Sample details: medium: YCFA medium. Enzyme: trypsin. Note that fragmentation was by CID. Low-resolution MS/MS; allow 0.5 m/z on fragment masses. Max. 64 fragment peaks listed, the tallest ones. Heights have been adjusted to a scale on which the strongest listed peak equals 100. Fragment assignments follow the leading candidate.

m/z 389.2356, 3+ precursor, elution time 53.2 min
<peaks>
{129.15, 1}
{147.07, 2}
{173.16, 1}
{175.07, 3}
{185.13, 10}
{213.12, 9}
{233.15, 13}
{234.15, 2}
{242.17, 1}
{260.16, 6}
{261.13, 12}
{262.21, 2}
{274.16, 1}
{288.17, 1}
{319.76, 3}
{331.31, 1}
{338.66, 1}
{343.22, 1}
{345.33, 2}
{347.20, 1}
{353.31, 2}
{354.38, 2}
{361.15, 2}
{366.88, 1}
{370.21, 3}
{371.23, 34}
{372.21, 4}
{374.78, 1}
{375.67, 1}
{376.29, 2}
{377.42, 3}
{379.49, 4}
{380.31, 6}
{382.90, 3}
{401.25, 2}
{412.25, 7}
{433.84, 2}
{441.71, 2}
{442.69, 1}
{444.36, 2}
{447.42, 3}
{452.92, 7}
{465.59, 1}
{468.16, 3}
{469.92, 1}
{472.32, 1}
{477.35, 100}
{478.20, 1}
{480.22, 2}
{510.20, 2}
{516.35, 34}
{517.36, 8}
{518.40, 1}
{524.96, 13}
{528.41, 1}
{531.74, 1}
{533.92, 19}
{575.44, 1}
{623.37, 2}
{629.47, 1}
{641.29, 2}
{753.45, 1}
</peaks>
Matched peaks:
y4 412.25
y6(2+) 319.76
y7(2+) 377.42
y9(2+) 477.35
y10(2+) 533.92
b2 213.12
y10-H2O(2+) 524.96
b6-H2O 623.37
a2 185.13
Candidate peptides:
1. VLSLDLIGHAK (almost certain, 99%)
PTMs: none | Molecular formula: C53H92N14O15 | Calculated mass: 1164.6867 Da | Mass error: -1.4 ppm | Backbone bonds with an ion: 5 of 10 | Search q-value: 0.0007 | Source protein: Cysteine--tRNA ligase (cysS, A0A1M5ZLV3) | Residues: 403-413 | Observed mass: 1164.685 Da